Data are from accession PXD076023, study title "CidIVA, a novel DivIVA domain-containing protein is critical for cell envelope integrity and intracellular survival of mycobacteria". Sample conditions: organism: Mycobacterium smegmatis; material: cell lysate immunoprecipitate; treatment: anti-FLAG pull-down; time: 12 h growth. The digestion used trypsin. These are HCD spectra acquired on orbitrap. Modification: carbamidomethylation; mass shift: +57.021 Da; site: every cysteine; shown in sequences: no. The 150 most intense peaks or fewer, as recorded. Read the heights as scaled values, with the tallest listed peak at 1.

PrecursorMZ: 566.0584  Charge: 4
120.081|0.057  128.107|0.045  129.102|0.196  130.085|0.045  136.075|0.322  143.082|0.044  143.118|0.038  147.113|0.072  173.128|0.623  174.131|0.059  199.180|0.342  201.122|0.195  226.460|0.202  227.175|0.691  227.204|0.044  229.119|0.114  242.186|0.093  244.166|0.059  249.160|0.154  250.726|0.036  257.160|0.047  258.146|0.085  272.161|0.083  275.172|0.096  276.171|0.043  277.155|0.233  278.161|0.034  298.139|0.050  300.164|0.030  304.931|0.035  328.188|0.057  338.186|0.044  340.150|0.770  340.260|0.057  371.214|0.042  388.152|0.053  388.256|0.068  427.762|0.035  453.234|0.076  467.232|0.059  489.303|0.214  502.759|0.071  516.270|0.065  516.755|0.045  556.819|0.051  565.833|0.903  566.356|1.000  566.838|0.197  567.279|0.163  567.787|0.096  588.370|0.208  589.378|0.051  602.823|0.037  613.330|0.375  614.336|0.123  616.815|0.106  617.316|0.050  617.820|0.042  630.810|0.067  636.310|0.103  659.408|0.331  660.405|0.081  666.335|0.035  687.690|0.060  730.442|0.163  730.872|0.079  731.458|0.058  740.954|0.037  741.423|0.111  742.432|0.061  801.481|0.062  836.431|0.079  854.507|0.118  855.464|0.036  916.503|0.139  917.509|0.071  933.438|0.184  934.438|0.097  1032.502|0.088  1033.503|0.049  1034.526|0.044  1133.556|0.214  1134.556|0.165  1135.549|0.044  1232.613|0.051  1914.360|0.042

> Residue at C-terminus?
K = lysine.

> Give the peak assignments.
129.102 (y1-H2O), 130.085 (y1-NH3), 147.113 (y1), 173.128 (a2), 174.131 (a2 13C), 201.122 (b2), 244.166 (a3), 257.160 (y2-H2O), 258.146 (y2-NH3), 272.161 (b3), 275.172 (y2), 298.139 (internal PAE), 328.188 (internal VLD), 388.256 (y3), 489.303 (y4), 502.759 (b10^2), 588.370 (y5), 589.378 (y5 13C), 616.815 (b12^2), 617.316 (b12^2 13C), 617.820 (b12^2 13C2), 659.408 (y6), 687.690 (y20^3), 730.442 (y7), 730.872 (b14^2), 801.481 (y8), 836.431 (b8), 916.503 (y9), 917.509 (y9 13C), 1133.556 (b11), 1134.556 (b11 13C), 1135.549 (b11 13C2), 1232.613 (b12)

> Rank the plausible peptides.
1. SIAEQGHLPAEVLDAAAVTIQK, near certain

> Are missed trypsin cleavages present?
None present.

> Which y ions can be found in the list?
y1, y2, y3, y4, y5, y6, y7, y8, y9 and y20.

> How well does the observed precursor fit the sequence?
Error -0.8 ppm vs. calculated m/z 566.0589.

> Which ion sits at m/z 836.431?
The identity of the m/z 836.431 peak is b8: the first 8 residues (SIAEQGHL), charge 1+.